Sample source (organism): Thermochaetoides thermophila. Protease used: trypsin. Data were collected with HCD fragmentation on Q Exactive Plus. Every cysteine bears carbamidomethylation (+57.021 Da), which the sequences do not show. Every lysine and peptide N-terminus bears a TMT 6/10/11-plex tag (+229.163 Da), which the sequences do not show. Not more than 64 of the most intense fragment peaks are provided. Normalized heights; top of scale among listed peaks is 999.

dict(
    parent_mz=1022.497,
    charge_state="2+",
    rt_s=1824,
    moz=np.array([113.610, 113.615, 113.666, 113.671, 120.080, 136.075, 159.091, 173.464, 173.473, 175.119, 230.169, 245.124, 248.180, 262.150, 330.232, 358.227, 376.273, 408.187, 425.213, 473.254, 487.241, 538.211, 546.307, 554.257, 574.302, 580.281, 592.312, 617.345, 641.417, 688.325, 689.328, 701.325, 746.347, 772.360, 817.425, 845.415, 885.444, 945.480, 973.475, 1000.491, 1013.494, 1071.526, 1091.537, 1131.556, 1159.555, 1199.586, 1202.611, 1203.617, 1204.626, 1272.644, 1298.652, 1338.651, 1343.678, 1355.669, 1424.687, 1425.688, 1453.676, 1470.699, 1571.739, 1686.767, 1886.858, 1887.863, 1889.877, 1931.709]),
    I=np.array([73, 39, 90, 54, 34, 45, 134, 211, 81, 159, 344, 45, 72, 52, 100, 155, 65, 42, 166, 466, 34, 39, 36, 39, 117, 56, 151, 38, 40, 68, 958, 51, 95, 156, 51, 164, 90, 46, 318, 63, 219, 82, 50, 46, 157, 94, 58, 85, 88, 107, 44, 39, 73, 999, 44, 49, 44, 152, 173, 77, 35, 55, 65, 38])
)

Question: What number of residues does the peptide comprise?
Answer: Length: 15 residues.

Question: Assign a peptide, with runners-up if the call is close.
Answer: QDTN[Deamidated]GVQWIAFEYSR
Match confidence: high

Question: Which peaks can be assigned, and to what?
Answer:
| m/z | ion |
|---|---|
| 120.08 | immonium F |
| 136.08 | immonium Y |
| 159.09 | immonium W |
| 175.12 | y1 |
| 230.17 | cleaved tag |
| 245.12 | y2-NH3 |
| 262.15 | y2 |
| 330.23 | a1 |
| 358.23 | b1 |
| 408.19 | y3-NH3 |
| 425.21 | y3 |
| 473.25 | b2 |
| 546.31 | a3 |
| 554.26 | y4 |
| 574.30 | b3 |
| 689.33 | b4 |
| 701.33 | y5 |
| 746.35 | b5 |
| 772.36 | y6 |
| 817.43 | a6 |
| 845.42 | b6 |
| 885.44 | y7 |
| 945.48 | a7 |
| 973.48 | b7 |
| 1013.49 | precursor-H2O++ |
| 1071.53 | y8 |
| 1131.56 | a8 |
| 1159.56 | b8 |
| 1199.59 | y9 |
| 1272.64 | b9 |
| 1298.65 | y10 |
| 1338.65 | y11-NH3 |
| 1343.68 | b10 |
| 1355.67 | y11 |
| 1453.68 | y12-NH3 |
| 1470.70 | y12 |
| 1571.74 | y13 |
| 1686.77 | y14 |

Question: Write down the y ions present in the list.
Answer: y1, y2, y3, y4, y5, y6, y7, y8, y9, y10, y11, y12, y13 and y14.

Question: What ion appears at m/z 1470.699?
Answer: The ion at m/z 1470.699 is y12, corresponding to the last 12 residues (NGVQWIAFEYSR), charge 1+.